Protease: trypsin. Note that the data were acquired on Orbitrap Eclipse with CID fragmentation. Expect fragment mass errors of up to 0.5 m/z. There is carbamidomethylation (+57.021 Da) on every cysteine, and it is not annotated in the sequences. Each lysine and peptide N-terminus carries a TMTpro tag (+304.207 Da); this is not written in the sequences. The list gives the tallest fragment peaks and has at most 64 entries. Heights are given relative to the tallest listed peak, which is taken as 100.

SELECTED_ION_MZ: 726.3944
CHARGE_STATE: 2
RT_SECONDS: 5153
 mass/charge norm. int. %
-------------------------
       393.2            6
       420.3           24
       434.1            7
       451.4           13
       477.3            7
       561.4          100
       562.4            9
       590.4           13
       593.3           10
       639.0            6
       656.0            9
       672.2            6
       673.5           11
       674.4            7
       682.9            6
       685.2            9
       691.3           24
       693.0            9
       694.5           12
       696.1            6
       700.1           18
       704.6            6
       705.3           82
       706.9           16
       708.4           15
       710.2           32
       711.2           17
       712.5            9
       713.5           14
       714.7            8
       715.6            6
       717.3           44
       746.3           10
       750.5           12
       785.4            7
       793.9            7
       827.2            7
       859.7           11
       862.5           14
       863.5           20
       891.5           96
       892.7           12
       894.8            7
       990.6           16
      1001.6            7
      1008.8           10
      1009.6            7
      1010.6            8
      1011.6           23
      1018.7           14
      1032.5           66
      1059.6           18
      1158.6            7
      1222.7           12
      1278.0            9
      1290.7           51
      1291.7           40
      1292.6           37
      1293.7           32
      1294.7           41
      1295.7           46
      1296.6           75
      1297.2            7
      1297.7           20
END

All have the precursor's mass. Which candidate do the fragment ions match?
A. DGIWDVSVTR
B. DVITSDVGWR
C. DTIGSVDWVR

Chosen: A (DGIWDVSVTR). Per candidate, the matched b and y ions number 9 for A, 3 for B and 5 for C.

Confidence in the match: firm
Marked peaks: b1 420.3, b2 477.3, y5 561.4, b3 590.4, parent-H2O²⁺ 717.3, y7 862.5, a5 863.5, b5 891.5, b6 990.6, y9 1032.5, b7-H2O 1059.6, b8-H2O 1158.6